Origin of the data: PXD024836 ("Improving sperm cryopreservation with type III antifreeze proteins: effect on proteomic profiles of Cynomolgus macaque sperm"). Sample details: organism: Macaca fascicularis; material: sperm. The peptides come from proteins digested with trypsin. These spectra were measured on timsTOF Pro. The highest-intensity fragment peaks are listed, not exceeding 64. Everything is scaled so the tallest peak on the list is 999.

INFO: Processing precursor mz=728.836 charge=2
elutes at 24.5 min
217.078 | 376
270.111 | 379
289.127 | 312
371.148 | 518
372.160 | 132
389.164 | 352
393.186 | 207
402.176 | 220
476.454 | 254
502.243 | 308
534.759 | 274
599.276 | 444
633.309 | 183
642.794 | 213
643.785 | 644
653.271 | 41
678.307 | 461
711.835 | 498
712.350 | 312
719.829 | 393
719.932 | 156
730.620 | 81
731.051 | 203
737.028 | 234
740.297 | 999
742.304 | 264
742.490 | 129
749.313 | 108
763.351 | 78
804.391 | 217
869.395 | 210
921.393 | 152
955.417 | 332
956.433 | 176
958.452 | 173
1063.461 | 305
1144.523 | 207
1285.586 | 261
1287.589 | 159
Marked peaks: 393.19 (y3), 653.27 (y5), 740.30 (y6), 955.42 (y8), 534.76 (y9^2+), 599.28 (y10^2+), 642.79 (y11^2+), 678.31 (y12^2+), 389.16 (b4), 502.24 (b5), 804.39 (b8), 289.13 (y2-NH3), 371.15 (b4-H2O), 719.83 (prec-H2O^2+)
Proposed peptide: TASELSKSMESMR [0.99]
Modified residues: none
Calculated mass: 1455.6698 Da
Explained intensity: 46%
Bonds covered: 8 of 12
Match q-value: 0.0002
Precursor neutral mass: 1455.657 Da
Order taken from the database: S6-K7, M9-E10, S11-R13